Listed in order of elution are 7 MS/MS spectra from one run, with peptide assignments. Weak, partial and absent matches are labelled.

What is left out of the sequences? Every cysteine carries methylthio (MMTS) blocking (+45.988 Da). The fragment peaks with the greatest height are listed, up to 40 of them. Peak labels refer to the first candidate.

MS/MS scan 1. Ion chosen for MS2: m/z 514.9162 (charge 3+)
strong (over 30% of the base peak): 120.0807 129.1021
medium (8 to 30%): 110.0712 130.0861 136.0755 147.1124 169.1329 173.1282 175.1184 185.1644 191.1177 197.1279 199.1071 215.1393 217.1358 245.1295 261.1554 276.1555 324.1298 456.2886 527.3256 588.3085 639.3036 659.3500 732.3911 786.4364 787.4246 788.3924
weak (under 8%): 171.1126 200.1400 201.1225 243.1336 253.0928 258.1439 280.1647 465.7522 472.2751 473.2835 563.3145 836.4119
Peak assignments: 110.0712 immonium H, 120.0807 immonium F, 129.1021 y1-H2O, 130.0861 y1-NH3, 147.1124 y1, 191.1177 a2, 200.1400 y2-H2O, 201.1225 y2-NH3, 324.1298 internal ADH, 563.3145 y5, 836.4119 y8
Peptide call: FADHHVEGSPFTAK
ID confidence: 0.60

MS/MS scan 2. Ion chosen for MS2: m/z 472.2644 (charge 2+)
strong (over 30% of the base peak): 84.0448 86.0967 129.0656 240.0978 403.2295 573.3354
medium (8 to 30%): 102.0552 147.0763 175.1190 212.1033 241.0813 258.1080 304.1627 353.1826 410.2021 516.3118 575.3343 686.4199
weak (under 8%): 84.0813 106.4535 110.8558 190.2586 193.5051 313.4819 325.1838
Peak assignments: 84.0448 immonium E-H2O, 86.0967 immonium L/I, 102.0552 a1, 175.1190 y1, 240.0978 b2-H2O, 241.0813 b2-NH3, 258.1080 b2, 304.1627 y2, 353.1826 b3-H2O, 403.2295 y3, 410.2021 b4-H2O, 516.3118 y4, 573.3354 y5, 686.4199 y6
Peptide call: EQLGIVER
ID confidence: 0.99
Chemical formula: C40H70N12O14
Theoretical neutral mass: 942.5134 Da
Backbone bonds with an ion: 6 of 7
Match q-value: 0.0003
Source protein: Myosin heavy chain, muscle-like (LOC103512418, A0A3Q0IZQ4)
Residues: 936-943
Protein's organism: Diaphorina citri

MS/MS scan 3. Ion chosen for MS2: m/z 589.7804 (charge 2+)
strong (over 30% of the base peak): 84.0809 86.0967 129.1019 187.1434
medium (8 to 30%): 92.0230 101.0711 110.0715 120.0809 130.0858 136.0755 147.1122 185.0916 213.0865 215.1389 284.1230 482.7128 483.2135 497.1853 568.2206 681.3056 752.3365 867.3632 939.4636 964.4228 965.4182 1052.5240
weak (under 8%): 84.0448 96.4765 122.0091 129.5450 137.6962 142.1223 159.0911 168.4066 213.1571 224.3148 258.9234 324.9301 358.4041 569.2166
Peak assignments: 84.0809 immonium K-NH3, 86.0967 immonium L/I, 129.1019 y1-H2O, 130.0858 y1-NH3, 147.1122 y1, 185.0916 internal PD-CO, 187.1434 a2, 213.0865 internal PD, 215.1389 b2, 284.1230 internal PDA, 482.7128 y10^2, 483.2135 y10^2+i, 497.1853 y5, 568.2206 y6, 681.3056 y7, 752.3365 y8, 867.3632 y9, 964.4228 y10
Peptide call: TIPDALAGGCSK
ID confidence: 0.99
Chemical formula: C48H83N13O17S2
Theoretical neutral mass: 1177.5471 Da
Backbone bonds with an ion: 7 of 11
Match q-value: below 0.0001

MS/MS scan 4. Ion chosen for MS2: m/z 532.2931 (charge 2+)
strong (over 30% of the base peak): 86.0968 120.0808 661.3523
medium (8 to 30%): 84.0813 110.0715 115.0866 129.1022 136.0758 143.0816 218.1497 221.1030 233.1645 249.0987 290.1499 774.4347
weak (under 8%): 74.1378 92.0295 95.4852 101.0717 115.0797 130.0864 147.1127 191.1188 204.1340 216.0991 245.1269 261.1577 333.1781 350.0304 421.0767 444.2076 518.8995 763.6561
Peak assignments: 84.0813 immonium K-NH3, 86.0968 immonium L/I, 101.0717 immonium Q, 115.0866 a2, 120.0808 immonium F, 129.1022 y1-H2O, 130.0864 y1-NH3, 143.0816 b2, 147.1127 y1, 216.0991 internal SQ, 218.1497 y2, 233.1645 internal FL-CO, 261.1577 internal FL, 290.1499 b3, 333.1781 y3, 444.2076 internal SQLD, 661.3523 y6, 774.4347 y7
Peptide call: AAFLSQLDAK
ID confidence: 0.99
Chemical formula: C48H78N12O15
Theoretical neutral mass: 1062.5710 Da
Backbone bonds with an ion: 6 of 9
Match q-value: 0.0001
Source protein: LOW QUALITY PROTEIN: apolipophorins-like (LOC103505251, A0A3Q0IJI9)
Residues: 949-958
Protein's organism: Diaphorina citri

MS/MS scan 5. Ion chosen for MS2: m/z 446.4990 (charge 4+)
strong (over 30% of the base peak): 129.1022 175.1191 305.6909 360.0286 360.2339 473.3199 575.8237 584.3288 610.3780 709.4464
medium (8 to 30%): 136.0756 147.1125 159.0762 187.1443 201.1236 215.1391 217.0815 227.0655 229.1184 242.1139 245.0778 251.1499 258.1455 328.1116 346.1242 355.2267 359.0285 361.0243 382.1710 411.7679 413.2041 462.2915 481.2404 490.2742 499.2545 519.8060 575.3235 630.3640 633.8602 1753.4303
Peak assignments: 159.0762 b2, 175.1191 y1, 187.1443 internal TL-CO, 201.1236 internal VE-CO, 215.1391 internal TL, 217.0815 internal DT, 227.0655 internal ED-H2O, 229.1184 internal VE, 242.1139 b3-H2O, 245.0778 internal ED, 251.1499 internal HI, 258.1455 internal TGV, 305.6909 y5^2, 328.1116 internal EDT-H2O, 346.1242 internal EDT, 355.2267 y6^2, 360.2339 y3, 411.7679 y7^2, 462.2915 y8^2, 473.3199 y4, 499.2545 b6-H2O, 519.8060 y9^2, 575.3235 y10-H2O^2, 584.3288 y10^2, 610.3780 y5, 633.8602 y11^2, 709.4464 y6
Peptide call: ASTTGVVEDTLVHIGKR
ID confidence: 0.99
Chemical formula: C76H131N23O26
Theoretical neutral mass: 1781.9636 Da
Backbone bonds with an ion: 11 of 16
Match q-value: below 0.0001
Source protein: 2-oxoglutarate dehydrogenase, mitochondrial-like (LOC103519217, A0A1S4EN41)
Residues: 118-134
Protein's organism: Diaphorina citri

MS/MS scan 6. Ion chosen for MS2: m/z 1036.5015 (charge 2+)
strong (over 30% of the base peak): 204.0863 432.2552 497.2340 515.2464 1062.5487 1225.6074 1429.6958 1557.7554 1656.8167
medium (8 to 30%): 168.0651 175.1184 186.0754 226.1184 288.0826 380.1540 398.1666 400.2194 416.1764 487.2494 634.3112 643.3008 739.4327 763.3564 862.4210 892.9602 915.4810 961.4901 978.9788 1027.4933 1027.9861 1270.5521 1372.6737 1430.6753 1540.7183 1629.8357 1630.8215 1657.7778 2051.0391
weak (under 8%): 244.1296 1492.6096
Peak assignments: 175.1184 y1, 244.1296 internal DK, 288.0826 b3, 398.1666 b4-H2O, 400.2194 internal GDKV, 416.1764 b4, 432.2552 y4, 487.2494 a5, 497.2340 b5-H2O, 515.2464 b5, 634.3112 y6, 643.3008 b6, 763.3564 y7, 862.4210 y8, 892.9602 y16^2, 961.4901 y9, 978.9788 y18^2, 1027.4933 prec-H2O^2, 1027.9861 prec-NH3^2, 1062.5487 y10, 1225.6074 y11, 1372.6737 y12, 1429.6958 y13, 1540.7183 y14-NH3, 1557.7554 y14, 1656.8167 y15
Peptide call: DGDKVQGFYTVVESDGSLR
ID confidence: 0.99
Chemical formula: C89H138N24O33
Theoretical neutral mass: 2070.9858 Da
Backbone bonds with an ion: 14 of 18
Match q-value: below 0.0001
Source protein: Cuticle protein 8-like (LOC103522242, A0A1S3DPJ7)
Residues: 63-81
Protein's organism: Diaphorina citri

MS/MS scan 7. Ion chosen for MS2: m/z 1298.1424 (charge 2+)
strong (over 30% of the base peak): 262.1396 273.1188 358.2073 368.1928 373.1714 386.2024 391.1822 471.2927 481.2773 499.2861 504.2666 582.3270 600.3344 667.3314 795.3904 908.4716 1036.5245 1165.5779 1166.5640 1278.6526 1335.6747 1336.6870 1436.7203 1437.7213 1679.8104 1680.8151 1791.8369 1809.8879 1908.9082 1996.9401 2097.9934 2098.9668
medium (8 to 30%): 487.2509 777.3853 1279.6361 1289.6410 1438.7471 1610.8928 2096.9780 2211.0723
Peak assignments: 262.1396 y2, 273.1188 b4, 358.2073 a5, 368.1928 b5-H2O, 373.1714 y3-H2O, 386.2024 b5, 391.1822 y3, 471.2927 a6, 481.2773 b6-H2O, 499.2861 b6, 504.2666 y4, 582.3270 b7-H2O, 600.3344 b7, 667.3314 y5, 777.3853 y6-H2O, 795.3904 y6, 908.4716 y7, 1036.5245 y8, 1165.5779 y9, 1278.6526 y10, 1289.6410 prec-NH3^2, 1335.6747 y11, 1336.6870 y11+i, 1436.7203 y12, 1437.7213 y12+i, 1679.8104 y14, 1680.8151 y14+i, 1908.9082 y16, 2096.9780 y18
Peptide call: GSAGILTSTQNETGLEQIQYLEDK
ID confidence: 0.99
Chemical formula: C110H179N29O43
Theoretical neutral mass: 2594.2712 Da
Backbone bonds with an ion: 17 of 23
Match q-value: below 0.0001
Source protein: LOW QUALITY PROTEIN: titin (LOC103524768, A0A3Q0IN52)
Residues: 1537-1560
Protein's organism: Diaphorina citri

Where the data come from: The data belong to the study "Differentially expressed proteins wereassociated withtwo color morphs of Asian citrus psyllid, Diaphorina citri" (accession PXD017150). Derived from Diaphorina citri. Digestion: trypsin. Recorded on Q Exactive.